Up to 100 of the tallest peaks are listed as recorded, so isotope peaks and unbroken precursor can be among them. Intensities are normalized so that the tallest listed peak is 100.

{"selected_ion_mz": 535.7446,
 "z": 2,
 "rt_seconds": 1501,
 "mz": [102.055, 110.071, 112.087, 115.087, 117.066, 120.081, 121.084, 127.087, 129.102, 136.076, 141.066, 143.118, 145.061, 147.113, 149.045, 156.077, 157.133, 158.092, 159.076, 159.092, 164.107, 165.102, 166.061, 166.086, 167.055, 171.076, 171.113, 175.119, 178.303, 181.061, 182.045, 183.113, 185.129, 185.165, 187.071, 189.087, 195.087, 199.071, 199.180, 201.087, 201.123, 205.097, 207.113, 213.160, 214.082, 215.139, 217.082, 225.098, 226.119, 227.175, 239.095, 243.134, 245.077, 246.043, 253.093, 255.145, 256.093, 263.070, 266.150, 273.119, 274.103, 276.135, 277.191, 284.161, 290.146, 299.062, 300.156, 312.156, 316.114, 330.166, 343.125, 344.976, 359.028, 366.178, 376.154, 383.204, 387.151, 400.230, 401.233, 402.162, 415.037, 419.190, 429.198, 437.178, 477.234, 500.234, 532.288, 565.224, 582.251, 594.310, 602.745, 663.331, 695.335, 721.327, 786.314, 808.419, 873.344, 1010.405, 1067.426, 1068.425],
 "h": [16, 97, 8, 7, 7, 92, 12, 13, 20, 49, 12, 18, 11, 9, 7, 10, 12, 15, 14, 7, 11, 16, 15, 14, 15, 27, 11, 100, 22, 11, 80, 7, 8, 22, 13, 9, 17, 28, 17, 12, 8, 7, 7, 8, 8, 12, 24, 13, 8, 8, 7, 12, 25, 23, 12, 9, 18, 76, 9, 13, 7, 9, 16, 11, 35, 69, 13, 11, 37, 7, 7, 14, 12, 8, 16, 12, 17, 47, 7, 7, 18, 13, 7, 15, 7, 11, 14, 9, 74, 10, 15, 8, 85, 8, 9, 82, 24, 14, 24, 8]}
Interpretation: DM(ox)LLYEDR (confidence 0.99)
PTMs: oxidation on M2; Formula: C45H71N11O17S; Calculated monoisotopic mass: 1069.4750 Da; Backbone bonds with an ion: 6 of 7; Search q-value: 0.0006; From protein: Tyrosinase copper-binding domain-containing protein (O3P69_015327, A0AAW0T520); Residues: 305-312; Precursor neutral mass: 1069.475 Da
Ion assignments:
mz,ion
102.06,immonium E
112.09,immonium R-NH3
136.08,immonium Y
158.09,y1-NH3
175.12,y1
199.07,b2-CH4SO
263.07,b2
273.12,y2-NH3
290.15,y2
312.16,b3-CH4SO
376.15,b3
402.16,y3-NH3
419.19,y3
565.22,y4-NH3
582.25,y4
695.34,y5
808.42,y6

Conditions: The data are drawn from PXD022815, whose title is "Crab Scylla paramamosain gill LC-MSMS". organism=Scylla paramamosain. Gill proteins extracted with 8 M urea and sonication, cleaned up, separated by SDS-PAGE in five fractions, in-gel trypsin digestion, fractions pooled; C18 nanoLC with 194 min gradient on Orbitrap Fusion Lumos, DDA HCD; MaxQuant LFQ. Digested with trypsin. Tandem mass spectra were obtained on Orbitrap Fusion Lumos by means of HCD fragmentation.